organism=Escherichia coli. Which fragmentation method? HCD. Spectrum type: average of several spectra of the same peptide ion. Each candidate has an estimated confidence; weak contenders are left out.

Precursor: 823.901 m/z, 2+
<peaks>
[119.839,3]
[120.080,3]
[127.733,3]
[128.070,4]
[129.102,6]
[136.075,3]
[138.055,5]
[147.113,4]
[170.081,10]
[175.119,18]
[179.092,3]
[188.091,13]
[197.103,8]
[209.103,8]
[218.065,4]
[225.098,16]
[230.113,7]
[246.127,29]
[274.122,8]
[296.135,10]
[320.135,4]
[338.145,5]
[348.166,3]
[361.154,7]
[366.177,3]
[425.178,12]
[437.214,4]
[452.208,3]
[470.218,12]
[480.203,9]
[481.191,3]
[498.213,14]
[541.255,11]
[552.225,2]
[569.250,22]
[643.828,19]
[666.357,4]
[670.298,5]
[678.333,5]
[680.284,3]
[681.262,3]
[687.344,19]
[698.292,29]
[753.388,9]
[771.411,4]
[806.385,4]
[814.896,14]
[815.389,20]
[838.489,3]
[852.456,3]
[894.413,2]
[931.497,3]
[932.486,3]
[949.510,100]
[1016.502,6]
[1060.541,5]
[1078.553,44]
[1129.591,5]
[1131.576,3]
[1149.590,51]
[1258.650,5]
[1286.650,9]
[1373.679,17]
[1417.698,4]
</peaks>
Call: C(cam)ISHAEPVSSSFAVR, 99%
Modifications: carbamidomethylation on C1
Molecular formula: C70H111N21O23S
Backbone bonds with an ion: 9 of 14
Residues the ladder does not order: C1-I2, S10-V14
Peak identities: 120.080 (F immonium), 175.119 (y1), 197.103 (SH-CO internal), 209.103 (HA internal), 225.098 (SH internal), 246.127 (a2), 274.122 (b2), 296.135 (SHA internal), 320.135 (HAE-H2O internal), 338.145 (HAE internal), 361.154 (b3), 425.178 (SHAE internal), 470.218 (a4), 480.203 (b4-H2O), 498.213 (b4), 541.255 (a5), 569.250 (b5), 643.828 (y12^2), 666.357 (y6), 670.298 (a6), 680.284 (b6-H2O), 687.344 (y13^2), 698.292 (b6), 753.388 (y7), 814.896 (parent-H2O^2), 815.389 (parent-NH3^2), 852.456 (y8), 894.413 (b8), 931.497 (y9-H2O), 932.486 (y9-NH3), 949.510 (y9), 1060.541 (y10-H2O), 1078.553 (y10), 1131.576 (y11-H2O), 1149.590 (y11), 1286.650 (y12), 1373.679 (y13)